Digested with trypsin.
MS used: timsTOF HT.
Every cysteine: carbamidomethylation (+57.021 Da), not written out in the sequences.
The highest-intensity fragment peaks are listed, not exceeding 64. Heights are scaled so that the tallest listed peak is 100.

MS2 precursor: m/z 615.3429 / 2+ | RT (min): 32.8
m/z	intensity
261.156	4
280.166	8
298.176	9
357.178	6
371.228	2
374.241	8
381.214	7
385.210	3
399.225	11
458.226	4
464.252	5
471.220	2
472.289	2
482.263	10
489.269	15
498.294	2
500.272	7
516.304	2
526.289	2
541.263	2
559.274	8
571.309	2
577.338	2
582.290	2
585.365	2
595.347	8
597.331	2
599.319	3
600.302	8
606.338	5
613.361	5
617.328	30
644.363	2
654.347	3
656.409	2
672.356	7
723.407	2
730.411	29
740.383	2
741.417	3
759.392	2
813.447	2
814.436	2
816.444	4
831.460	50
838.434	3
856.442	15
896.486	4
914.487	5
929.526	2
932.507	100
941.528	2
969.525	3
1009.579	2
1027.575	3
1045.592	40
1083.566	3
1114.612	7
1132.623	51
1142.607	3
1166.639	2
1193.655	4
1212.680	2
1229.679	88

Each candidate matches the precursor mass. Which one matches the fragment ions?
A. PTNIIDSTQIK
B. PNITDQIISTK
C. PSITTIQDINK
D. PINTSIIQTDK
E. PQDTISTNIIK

Answer: C
Matched b and y ions by option: 3 for A, 3 for B, 17 for C, 2 for D and 2 for E.

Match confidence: 0.99
Explained peaks:
- y2+, 261.156
- y3+, 374.241
- y4+, 489.269
- y5+, 617.328
- y6+, 730.411
- y7+, 831.460
- y8+, 932.507
- y9+, 1045.592
- y10+, 1132.623
- b3+, 298.176
- b4+, 399.225
- b5+, 500.272
- b6+, 613.361
- b7+, 741.417
- b8+, 856.442
- b9+, 969.525
- b10+, 1083.566
- y5-H2O+, 599.319
- y5-NH3+, 600.302
- y7-H2O+, 813.447
- y7-NH3+, 814.436
- y9-H2O+, 1027.575
- y10-H2O+, 1114.612
- b3-H2O+, 280.166
- b4-H2O+, 381.214
- b5-H2O+, 482.263
- b6-H2O+, 595.347
- b7-H2O+, 723.407
- b8-H2O+, 838.434
- a4+, 371.228
- a6+, 585.365
- a9+, 941.528
- precursor-H2O++, 606.338
- precursor+, 1229.679
- internal IQD, 357.178
- internal TIQD, 458.226
- internal QDIN, 471.220